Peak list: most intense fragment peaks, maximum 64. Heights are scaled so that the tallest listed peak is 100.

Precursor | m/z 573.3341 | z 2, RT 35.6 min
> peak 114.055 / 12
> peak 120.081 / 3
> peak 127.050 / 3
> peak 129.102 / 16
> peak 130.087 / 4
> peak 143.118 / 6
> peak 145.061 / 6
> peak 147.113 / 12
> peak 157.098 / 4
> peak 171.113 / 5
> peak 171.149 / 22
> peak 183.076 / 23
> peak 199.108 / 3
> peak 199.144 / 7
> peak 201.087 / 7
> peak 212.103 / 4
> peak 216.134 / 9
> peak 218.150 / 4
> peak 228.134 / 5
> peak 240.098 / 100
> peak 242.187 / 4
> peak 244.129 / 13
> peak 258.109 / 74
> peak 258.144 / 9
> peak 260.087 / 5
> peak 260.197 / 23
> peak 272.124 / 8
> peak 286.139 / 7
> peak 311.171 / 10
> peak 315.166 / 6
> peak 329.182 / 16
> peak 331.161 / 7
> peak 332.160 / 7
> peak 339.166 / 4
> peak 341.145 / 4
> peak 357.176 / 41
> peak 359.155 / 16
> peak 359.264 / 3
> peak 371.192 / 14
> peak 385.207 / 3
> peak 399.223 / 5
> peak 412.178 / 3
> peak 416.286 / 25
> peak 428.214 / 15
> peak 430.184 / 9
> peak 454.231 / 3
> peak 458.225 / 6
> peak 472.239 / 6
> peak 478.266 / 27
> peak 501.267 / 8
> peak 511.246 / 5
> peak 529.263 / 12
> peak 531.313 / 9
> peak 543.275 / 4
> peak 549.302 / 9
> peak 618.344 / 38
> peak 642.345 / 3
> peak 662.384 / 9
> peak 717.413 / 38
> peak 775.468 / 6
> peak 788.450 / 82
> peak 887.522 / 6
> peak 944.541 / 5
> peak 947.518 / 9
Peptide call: VVD[+57.0215]LLAPYAK
Probability correct: 40%
Neutral mass: 1144.654 Da
Assignments:
* 129.10 = y1-H2O+
* 130.09 = y1-NH3+
* 147.11 = y1+
* 171.15 = a2+
* 199.14 = b2+
* 218.15 = y2+
* 371.19 = b3+
* 478.27 = y4+
* 549.30 = y5+
* 662.38 = y6+
* 775.47 = y7+
* 947.52 = y8+

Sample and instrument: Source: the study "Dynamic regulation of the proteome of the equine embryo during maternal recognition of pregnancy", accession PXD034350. The sample under study is from Equus caballus. Sample details: material: embryo (conceptus). The peptides result from digestion with trypsin. Recorded with HCD fragmentation (instrument: Q Exactive HF).